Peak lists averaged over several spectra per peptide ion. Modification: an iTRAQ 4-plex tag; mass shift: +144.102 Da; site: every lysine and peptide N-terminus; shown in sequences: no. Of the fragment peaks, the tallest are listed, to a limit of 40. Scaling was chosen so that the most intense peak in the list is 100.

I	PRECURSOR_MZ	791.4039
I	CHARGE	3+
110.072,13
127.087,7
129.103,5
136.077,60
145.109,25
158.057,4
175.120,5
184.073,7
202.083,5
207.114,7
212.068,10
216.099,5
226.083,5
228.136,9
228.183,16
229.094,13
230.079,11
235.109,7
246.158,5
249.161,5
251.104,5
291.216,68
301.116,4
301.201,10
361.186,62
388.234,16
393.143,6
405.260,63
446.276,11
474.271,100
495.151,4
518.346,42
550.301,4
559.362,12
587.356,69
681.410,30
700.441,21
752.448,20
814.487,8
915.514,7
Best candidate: TDLILNNNGENDYAYLNK, 99%
Formula: C98[13C]6H162N26[15N]2O35; Calculated mass: 2371.1899 Da; Intensity explained: 87%; Bond coverage: 12 of 17; Protein match: Rh5-interacting protein (RIPR, O97302); Location: 50-67; Organism: Plasmodium falciparum; Stretches of unproven order: N7-D12
Annotated peaks: y1 at 291.216, y2 at 405.260, y3 at 518.346, y4 at 681.410, y5 at 752.448, y6 at 915.514, b1 at 246.158, b2 at 361.186, b3 at 474.271, b4 at 587.356, b5 at 700.441, b6 at 814.487, y2-17 at 388.234, a3 at 446.276, a4 at 559.362, ND-28 internal at 202.083, YA-28 internal at 207.114, LN internal at 228.136, NN internal at 229.094, ND internal at 230.079, YA internal at 235.109, NGE internal at 301.116, NDY internal at 393.143, Imm-Y at 136.077, cleaved tag at 145.109

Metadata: Biological source: Plasmodium falciparum. Dissociation method: HCD.